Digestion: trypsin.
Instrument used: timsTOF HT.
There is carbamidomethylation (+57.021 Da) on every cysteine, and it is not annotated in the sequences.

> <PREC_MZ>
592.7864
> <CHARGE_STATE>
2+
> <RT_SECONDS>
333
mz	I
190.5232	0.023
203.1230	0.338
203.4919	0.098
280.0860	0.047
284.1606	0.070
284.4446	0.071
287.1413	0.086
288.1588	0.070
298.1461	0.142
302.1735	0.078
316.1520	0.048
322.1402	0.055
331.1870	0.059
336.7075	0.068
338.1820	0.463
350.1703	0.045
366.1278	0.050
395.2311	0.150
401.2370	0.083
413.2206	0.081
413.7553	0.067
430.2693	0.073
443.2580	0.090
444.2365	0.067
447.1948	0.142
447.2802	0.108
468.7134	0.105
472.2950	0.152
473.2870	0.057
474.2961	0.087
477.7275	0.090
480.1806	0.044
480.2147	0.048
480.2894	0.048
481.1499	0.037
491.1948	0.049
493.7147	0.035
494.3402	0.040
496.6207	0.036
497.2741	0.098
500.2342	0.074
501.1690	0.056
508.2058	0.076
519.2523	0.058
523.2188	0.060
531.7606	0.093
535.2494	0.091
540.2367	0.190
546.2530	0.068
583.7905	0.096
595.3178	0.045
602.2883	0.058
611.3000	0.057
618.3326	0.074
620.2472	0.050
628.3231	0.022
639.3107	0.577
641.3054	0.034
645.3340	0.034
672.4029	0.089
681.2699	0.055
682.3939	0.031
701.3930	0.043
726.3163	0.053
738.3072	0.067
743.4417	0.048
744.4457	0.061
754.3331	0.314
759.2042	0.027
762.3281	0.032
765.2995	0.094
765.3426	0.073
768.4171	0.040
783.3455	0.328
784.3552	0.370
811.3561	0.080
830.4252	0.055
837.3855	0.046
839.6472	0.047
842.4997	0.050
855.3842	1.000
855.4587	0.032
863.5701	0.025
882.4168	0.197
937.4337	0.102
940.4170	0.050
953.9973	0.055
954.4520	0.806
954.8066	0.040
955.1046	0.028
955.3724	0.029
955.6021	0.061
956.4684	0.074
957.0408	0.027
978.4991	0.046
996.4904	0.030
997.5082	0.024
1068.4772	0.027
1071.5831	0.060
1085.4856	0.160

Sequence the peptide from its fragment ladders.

The precursor at m/z 592.7864, charge 2+, has a neutral mass of 1183.558 Da.

y ladder from the C-terminus, baseline water + proton = 19.018:
y2 338.1820: +319.1642 = a gap consistent with R + Y
y4 540.2367: +202.0547 = a gap consistent with D + S
y5 639.3107: +99.0740 = V
y6 754.3331: +115.0224 = D
y7 855.3842: +101.0511 = T
y8 954.4520: +99.0678 = V
y9 1085.4856: +131.0336 = M
Going from the last y ion to the whole peptide (MH+): 99.08 = V

b series, read from the N-terminus, starting from a proton (1.007):
b(n) 546.2530: +545.2457 = a gap (residues unknown)
b(n) 645.3340: +99.0810 = V

That gives VMVTDV[202.0547][319.1642]; these steps do not settle the rest.

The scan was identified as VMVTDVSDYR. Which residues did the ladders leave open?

SD accounts for the 202.0547 gap (calc. 202.059).
YR accounts for the 319.1642 gap (calc. 319.164).
Peptide mass: 1183.554 Da (calculated).

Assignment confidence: confident, 99%
Peaks accounted for: a(2)+ = 203.1230, int(VTD) = 316.1520, y(2)+ = 338.1820, int(SDY) = 366.1278, b(4)-H2O+ = 413.2206, y(8)++ = 477.7275, y(4)-NH3+ = 523.2188, y(4)+ = 540.2367, b(5)+ = 546.2530, precursor-H2O++ = 583.7905, y(5)+ = 639.3107, b(6)+ = 645.3340, y(6)+ = 754.3331, y(7)-H2O+ = 837.3855, y(7)+ = 855.3842, y(8)-NH3+ = 937.4337, y(8)+ = 954.4520, y(9)-NH3+ = 1068.4772, y(9)+ = 1085.4856